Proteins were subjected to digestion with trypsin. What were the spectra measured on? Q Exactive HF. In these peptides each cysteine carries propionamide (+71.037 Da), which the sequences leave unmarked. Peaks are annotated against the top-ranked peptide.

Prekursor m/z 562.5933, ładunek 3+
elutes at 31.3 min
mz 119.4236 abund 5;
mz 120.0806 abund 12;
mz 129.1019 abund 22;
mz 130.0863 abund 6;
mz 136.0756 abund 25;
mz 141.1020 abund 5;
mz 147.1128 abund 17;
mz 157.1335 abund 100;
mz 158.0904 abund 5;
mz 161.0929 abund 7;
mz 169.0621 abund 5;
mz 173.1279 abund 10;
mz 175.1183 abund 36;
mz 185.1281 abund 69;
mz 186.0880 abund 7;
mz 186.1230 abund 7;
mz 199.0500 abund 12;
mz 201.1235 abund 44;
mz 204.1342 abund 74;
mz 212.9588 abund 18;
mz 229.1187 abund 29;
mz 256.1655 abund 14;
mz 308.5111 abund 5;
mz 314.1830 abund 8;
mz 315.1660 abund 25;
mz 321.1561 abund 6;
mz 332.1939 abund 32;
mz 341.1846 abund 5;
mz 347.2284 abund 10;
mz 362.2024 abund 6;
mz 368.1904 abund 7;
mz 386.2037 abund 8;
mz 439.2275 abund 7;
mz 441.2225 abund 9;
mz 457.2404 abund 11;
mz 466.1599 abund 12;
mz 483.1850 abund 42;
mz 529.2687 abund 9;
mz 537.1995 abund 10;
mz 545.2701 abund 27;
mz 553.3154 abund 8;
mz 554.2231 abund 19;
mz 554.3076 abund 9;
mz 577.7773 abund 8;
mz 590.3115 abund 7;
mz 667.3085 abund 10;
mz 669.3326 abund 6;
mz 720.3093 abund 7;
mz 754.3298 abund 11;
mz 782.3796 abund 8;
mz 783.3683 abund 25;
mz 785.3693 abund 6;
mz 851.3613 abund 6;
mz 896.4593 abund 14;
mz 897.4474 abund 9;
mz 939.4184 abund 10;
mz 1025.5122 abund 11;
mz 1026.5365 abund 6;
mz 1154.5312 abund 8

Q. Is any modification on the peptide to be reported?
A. Yes. The peptide carries the following: deamidation on Q13.

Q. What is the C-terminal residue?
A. R, that is, arginine.

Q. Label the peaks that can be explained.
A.
mz,ion
175.1183,y1 +R
441.2225,y3 +HQ(+0.98)
554.3076,y4 +L
669.3326,y5 +D
783.3683,y6 +N
896.4593,y7 +I
1025.5122,y8 +E
1154.5312,y9 +E
577.7773,y9++
229.1187,b2 +VE
158.0904,y1-NH3
201.1235,a2

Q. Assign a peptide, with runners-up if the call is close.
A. VETSDEEINDLHQ(+0.98)R, probability 98%